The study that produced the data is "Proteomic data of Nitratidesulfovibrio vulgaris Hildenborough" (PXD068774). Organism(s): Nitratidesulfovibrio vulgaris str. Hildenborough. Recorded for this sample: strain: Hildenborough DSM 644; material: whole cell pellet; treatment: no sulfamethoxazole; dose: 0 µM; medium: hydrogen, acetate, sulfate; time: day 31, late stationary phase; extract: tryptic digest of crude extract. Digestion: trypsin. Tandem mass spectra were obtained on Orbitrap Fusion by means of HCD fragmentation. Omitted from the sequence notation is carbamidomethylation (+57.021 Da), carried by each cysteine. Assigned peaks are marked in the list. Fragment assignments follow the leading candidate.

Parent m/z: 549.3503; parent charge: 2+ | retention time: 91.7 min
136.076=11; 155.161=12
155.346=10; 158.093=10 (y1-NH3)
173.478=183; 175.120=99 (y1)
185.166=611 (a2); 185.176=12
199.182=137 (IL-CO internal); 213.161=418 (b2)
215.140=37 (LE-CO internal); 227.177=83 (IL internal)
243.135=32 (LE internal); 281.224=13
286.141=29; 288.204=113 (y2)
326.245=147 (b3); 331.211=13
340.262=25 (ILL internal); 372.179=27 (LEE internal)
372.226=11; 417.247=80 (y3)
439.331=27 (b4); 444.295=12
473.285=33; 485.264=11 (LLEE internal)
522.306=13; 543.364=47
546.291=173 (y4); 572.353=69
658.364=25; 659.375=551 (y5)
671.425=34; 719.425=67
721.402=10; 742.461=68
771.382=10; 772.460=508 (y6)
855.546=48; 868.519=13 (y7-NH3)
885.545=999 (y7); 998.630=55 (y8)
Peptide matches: {"VILLLEEIR": "99%"}
PTMs: none
Formula: C51H92N12O14
Calculated monoisotopic mass: 1096.6856 Da
Bonds covered: 8 of 8
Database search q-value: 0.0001
From protein: RNA polymerase sigma factor SigA (rpoD, Q72B50)
Position in protein: 185-193
Species: Nitratidesulfovibrio vulgaris
Residues the ladder does not order: none